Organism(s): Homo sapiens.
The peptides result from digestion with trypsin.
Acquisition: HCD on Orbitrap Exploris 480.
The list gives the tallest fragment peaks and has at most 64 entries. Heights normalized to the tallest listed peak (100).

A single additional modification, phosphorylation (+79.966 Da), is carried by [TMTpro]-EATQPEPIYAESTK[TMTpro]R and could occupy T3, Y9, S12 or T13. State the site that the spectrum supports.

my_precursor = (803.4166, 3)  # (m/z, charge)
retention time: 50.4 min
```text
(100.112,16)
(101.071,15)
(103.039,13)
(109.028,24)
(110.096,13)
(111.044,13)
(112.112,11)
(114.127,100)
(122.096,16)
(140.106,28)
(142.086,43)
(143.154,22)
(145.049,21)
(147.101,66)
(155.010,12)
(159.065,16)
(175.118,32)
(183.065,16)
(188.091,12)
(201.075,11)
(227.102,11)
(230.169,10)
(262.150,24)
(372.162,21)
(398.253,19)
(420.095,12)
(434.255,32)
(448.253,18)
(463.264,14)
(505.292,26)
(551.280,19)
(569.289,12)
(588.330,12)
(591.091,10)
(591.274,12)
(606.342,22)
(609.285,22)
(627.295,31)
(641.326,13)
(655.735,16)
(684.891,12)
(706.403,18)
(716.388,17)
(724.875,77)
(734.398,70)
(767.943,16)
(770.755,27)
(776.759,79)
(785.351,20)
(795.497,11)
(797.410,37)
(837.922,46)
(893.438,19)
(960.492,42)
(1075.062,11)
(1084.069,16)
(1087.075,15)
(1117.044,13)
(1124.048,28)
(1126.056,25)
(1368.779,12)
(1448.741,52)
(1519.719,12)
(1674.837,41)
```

What is seen for y4 2+ at 398.253 and y4 at 795.497 fits Y9 and does not fit S12. What is seen for y4 2+ at 398.253 and y4 at 795.497 fits Y9 and does not fit T13. Judged by y9 2+ at 724.875, b4 at 734.398 and y9 at 1448.741, the fit is to Y9 and not to T3. The answer is Y9, corresponding to [TMTpro]-EATQPEPIY[Phospho]AESTK[TMTpro]R.

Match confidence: 99%
Annotated peaks: Q immonium = 101.071 | y1 = 175.118 | y4 2+ = 398.253 | b1 = 434.255 | b2 = 505.292 | b3-H2O = 588.330 | b3 = 606.342 | a4 = 706.403 | b4-H2O = 716.388 | y9 2+ = 724.875 | b4 = 734.398 | p-H3PO4 3+ = 770.755 | y4 = 795.497 | p-H2O 3+ = 797.410 | y11 2+ = 837.922 | y12-NH3 2+ = 893.438 | b6 = 960.492 | y9 = 1448.741 | y11 = 1674.837